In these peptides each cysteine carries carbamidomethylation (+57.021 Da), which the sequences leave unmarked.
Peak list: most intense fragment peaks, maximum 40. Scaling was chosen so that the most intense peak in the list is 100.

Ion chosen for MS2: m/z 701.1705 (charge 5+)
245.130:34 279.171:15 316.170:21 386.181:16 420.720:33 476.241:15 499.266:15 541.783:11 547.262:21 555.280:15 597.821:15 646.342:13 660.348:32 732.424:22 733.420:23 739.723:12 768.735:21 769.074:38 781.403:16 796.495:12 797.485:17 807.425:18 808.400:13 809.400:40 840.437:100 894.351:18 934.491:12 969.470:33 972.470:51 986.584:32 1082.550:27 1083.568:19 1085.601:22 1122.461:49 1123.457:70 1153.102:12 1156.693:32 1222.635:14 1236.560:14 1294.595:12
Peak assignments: 840.437 y6+ | 420.720 y6++ | 969.470 y7+ | 1082.550 y8+ | 541.783 y8++ | 739.723 y19+++ | 768.735 y20+++ | 386.181 b3+ | 499.266 b4+ | 646.342 b5+ | 809.400 b6+ | 972.470 b7+ | 807.425 b21+++ | 476.241 y7-H2O++ | 781.403 a6+ | 769.074 y20+++ isotope
Interpretation: TFHIFYYLLSGAGEHLKTDLLLEPYNKYR (confidence 0.90)
Formula: C167H245N39O44
Bonds covered: 10 of 28
Protein match: Myosin-9 (MYH9, P35579)
Protein's organism: Homo sapiens

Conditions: Derived from Homo sapiens. The digestion used trypsin. Measured on Orbitrap Exploris 240 (HCD).